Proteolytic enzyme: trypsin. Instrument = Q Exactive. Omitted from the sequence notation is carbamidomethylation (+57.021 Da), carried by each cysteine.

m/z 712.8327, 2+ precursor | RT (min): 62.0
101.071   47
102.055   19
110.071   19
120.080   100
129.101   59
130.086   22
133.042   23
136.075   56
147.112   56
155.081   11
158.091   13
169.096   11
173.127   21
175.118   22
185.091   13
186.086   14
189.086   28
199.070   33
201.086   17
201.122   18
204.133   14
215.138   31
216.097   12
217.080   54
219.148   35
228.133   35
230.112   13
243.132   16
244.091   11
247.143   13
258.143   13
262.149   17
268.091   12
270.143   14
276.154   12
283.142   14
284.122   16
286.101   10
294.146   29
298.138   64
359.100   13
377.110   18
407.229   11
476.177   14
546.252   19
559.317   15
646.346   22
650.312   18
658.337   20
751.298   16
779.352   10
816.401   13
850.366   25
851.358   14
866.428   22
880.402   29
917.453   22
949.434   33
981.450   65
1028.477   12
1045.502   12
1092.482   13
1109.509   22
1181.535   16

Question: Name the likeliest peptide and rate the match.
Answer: DTVQTTEDQIM(ox)K
Confidence: near certain, 99%

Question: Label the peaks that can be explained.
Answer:
101.071 → immonium Q
102.055 → immonium E
129.101 → y1-H2O
130.086 → y1-NH3
147.112 → y1
189.086 → a2
199.070 → b2-H2O
217.080 → b2
294.146 → y2
298.138 → b3-H2O
407.229 → y3
546.252 → y9-H2O++
650.312 → y5
779.352 → y6
816.401 → y7-CH4SO
880.402 → y7
917.453 → y8-CH4SO
981.450 → y8
1092.482 → y9-NH3
1109.509 → y9

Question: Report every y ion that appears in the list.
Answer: y1, y2, y3, y5, y6, y7, y8 and y9.

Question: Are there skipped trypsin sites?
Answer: No, none.

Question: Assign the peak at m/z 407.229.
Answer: The peak at m/z 407.229 is the ion y3, which here means the last 3 residues (IMK), charge 1+.